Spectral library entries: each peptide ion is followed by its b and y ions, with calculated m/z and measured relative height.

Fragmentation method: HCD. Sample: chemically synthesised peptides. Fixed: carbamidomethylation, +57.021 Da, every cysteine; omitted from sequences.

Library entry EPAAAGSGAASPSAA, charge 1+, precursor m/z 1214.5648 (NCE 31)
345.177 999 y4
432.209 421 y5
440.214 315 b5
497.235 158 b6
584.267 221 b7
631.305 126 y8
641.289 210 b8
712.326 579 b9
783.363 473 b10
870.395 473 b11

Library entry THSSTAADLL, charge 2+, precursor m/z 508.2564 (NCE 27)
132.102 180 y1
239.114 60 b2
245.186 100 y2
326.146 30 b3
328.654 50 b7++
386.167 80 b8++
442.709 20 b9++
514.226 40 b5
585.263 160 b6
656.300 110 b7
771.327 999 b8
884.411 190 b9

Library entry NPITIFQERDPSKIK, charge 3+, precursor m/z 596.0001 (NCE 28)
147.113 90 y1
212.103 90 b2
260.197 60 y2
286.692 10 y5++
325.187 210 b3
422.256 20 y7++
426.235 20 b4
486.777 30 y8++
550.807 90 y9++
572.377 200 y5
607.812 20 b10++
624.341 669 y10++
680.883 290 y11++
687.404 10 y6
731.407 999 y12++
787.949 300 y13++
820.444 30 b14++
836.475 50 y14++

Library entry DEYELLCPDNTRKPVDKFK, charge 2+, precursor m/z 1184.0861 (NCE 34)
147.113 60 y1
245.077 579 b2
294.181 300 y2
408.140 589 b3
422.276 380 y3
537.183 999 b4
537.303 90 y4
616.859 50 y10++
650.267 509 b5
722.899 100 y12++
733.424 350 y6
763.351 210 b6
802.914 220 y13++
859.456 180 y14++
861.519 100 y7
915.998 180 y15++
973.452 80 b16++
1037.499 140 b17++
1062.051 150 y17++
1111.033 110 b18++
1126.573 100 y18++
1232.711 230 y10
1444.791 280 y12
1604.821 60 y13

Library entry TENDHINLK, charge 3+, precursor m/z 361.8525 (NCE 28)
147.113 711 y1
231.098 271 b2
260.197 288 y2
312.695 508 y5++
370.208 372 y6++
374.240 525 y3
412.680 34 b7++
427.230 999 y7++
460.167 34 b4
487.324 525 y4
491.751 694 y8++
597.226 51 b5
624.383 254 y5
739.410 135 y6
824.353 34 b7
853.453 17 y7